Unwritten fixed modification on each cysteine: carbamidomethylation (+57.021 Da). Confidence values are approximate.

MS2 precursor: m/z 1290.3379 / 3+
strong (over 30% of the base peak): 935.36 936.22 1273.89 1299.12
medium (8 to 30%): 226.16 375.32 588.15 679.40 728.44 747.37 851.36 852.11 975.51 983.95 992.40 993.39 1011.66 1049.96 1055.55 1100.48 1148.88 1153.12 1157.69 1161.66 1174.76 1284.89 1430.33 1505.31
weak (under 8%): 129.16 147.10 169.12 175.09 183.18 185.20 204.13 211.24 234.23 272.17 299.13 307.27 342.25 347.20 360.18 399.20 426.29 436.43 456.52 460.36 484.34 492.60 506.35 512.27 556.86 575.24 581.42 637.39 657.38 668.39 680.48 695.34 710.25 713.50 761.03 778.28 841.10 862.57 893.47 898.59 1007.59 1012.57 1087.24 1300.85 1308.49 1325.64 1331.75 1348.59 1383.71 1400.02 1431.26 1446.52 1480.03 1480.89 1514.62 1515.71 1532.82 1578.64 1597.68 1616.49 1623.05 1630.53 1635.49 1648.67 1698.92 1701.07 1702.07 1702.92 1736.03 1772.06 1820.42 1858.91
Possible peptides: no reliable match
Observed mass: 3867.992 Da

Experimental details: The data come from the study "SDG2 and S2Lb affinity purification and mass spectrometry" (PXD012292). Organism: Arabidopsis thaliana. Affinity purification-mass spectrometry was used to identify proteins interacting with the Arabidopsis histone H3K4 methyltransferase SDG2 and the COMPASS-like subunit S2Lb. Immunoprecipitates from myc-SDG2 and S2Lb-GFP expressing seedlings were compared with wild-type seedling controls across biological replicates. Conditions of this sample: material: seedlings; time: 10 days old. The peptides come from proteins digested with trypsin. Mass spectrometer used: Orbitrap Fusion. Fragments were measured at unit resolution, so match them within 0.5 m/z.